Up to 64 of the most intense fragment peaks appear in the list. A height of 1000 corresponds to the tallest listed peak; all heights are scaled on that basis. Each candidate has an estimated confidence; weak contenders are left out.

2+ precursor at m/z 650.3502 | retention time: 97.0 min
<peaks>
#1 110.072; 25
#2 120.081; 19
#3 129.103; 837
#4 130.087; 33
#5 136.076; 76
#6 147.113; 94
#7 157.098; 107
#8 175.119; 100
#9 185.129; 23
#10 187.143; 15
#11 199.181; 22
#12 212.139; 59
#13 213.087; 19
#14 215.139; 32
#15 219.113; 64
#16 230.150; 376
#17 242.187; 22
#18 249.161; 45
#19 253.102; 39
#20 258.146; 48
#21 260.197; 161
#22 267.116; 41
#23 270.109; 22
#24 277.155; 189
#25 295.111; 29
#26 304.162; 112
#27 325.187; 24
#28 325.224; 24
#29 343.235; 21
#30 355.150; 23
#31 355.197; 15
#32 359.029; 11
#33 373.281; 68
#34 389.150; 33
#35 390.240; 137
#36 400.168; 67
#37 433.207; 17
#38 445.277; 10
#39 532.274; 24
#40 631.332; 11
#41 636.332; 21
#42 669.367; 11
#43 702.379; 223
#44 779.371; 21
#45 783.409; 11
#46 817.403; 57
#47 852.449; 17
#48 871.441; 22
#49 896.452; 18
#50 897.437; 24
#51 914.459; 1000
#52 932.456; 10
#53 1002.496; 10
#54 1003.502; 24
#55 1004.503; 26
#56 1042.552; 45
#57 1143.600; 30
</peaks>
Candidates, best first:
#1 [Carbamyl]-ITKPDGIVEER, probability 99%
Mods: carbamylation on the N-terminus
Formula: C55H94N16O20
Theoretical neutral mass: 1298.6830 Da
Intensity explained: 66%
From protein: HCLS1-associated protein X-1 (HAX1, O00165)
Residues: 216-226
Neutral mass: 1298.686 Da
Stretches of unproven order: G6-I7
Annotation: 129.103 a(1), 157.098 b(1), 175.119 y(1), 213.087 internal PD, 230.150 a(2), 258.146 b(2), 270.109 internal PDG, 304.162 y(2), 433.207 y(3), 532.274 y(4), 702.379 y(6), 817.403 y(7), 896.452 y(8)-H2O, 897.437 y(8)-NH3, 914.459 y(8), 1042.552 y(9), 1143.600 y(10)

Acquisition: Organism(s): Homo sapiens. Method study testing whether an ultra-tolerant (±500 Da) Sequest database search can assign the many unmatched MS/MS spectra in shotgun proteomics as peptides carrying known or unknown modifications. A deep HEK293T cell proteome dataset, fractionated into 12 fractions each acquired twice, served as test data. Sample conditions: strain: HEK293T; material: cells; method: Q Exactive, data-dependent MS/MS. The protease used was trypsin. Fragment ions were generated by HCD.